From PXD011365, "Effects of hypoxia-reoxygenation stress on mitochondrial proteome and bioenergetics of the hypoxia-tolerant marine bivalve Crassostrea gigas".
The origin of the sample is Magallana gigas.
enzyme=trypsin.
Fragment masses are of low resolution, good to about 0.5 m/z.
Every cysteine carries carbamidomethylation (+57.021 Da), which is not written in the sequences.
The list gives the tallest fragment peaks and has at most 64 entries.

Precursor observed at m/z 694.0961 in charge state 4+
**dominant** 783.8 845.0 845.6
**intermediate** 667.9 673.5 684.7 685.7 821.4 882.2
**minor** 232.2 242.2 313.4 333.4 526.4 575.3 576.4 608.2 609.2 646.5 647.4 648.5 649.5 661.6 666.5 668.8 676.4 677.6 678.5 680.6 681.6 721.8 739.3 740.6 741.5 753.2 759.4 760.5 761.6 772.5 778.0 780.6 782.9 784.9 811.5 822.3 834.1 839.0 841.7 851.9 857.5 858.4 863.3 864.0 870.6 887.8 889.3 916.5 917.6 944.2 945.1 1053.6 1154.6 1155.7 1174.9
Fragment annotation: 684.7 y11++, 741.5 y12++ +L, 944.2 y15++ +FEE, 783.8 y19+++, 821.4 y20+++ +L, 845.0 y21+++ +A, 242.2 b2 +LQ
Peptide candidates:
  LQALPNHLFEELAMDVYDEVDRR (90%)
Mass error: +0.4 ppm
Explained intensity: 38%
Bond coverage: 6 of 22
Residues the ladder does not order: L1-Q2, P5-L8, F9-E11, A13-R23